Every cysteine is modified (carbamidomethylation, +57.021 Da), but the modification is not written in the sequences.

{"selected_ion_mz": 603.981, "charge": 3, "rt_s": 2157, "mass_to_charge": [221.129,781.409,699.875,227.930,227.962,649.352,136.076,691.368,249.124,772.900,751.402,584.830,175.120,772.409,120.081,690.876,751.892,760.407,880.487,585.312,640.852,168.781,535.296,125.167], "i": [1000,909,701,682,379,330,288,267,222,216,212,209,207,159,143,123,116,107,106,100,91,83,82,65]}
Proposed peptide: TFYTEVLNEPERRR
Reliability: 0.90
Modified residues: none
Formula: C79H124N24O25
Intensity explained: 71%
Bond coverage: 6 of 13
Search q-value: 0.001
Ion assignments:
- 120.081: imm. F
- 136.076: imm. Y
- 175.120: y1
- 221.129: a2
- 249.124: b2
- 535.296: y8++
- 584.830: y9++
- 649.352: y10++
- 690.876: y11-H2O++
- 691.368: y11-NH3++
- 699.875: y11++
- 772.409: y12-H2O++
- 772.900: y12-NH3++
- 781.409: y12++

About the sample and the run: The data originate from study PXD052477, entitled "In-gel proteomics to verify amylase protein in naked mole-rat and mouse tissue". The study's record names Mus musculus and Heterocephalus glaber. The sample: extract: in-gel tryptic digest. Proteolytic enzyme: trypsin. Recorded with HCD fragmentation (instrument: Orbitrap Exploris 480).